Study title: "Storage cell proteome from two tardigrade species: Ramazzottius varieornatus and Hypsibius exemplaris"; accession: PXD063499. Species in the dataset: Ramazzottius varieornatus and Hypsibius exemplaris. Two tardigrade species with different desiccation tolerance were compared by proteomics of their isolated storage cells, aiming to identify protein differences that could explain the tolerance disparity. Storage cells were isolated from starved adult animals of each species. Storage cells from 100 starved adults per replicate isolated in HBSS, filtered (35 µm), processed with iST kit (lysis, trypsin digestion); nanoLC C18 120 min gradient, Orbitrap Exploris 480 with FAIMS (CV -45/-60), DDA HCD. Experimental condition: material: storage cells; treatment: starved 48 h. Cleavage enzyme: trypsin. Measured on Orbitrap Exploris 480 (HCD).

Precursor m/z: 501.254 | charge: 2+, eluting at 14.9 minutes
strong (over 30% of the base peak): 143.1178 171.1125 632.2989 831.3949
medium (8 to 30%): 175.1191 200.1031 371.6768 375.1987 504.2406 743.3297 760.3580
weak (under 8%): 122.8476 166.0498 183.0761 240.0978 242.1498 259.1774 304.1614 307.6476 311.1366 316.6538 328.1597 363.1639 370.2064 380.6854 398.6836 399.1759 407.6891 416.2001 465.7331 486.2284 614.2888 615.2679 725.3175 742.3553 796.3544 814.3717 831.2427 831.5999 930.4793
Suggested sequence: AVAQQEAER
Estimated probability: 0.99
Molecular formula: C40H68N14O16 | Theoretical neutral mass: 1000.4938 Da | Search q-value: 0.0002 | Organism: Ramazzottius varieornatus | Precursor neutral mass: 1000.493 Da | Residues whose order the peaks leave open: none
Assignments: 831.3949 y7, 143.1178 a2, 632.2989 y5, 171.1125 b2, 760.3580 y6, 200.1031 AQ internal, 504.2406 y4, 743.3297 y6-NH3, 375.1987 y3, 175.1191 y1, 371.6768 y6-H2O^2, 242.1498 b3, 615.2679 y5-NH3, 614.2888 y5-H2O, 814.3717 y7-NH3, 407.6891 y7-NH3^2, 380.6854 y6^2, 304.1614 y2, 316.6538 y5^2, 416.2001 y7^2, 328.1597 AQQ internal, 307.6476 y5-H2O^2, 465.7331 y8^2, 370.2064 b4, 486.2284 y4-H2O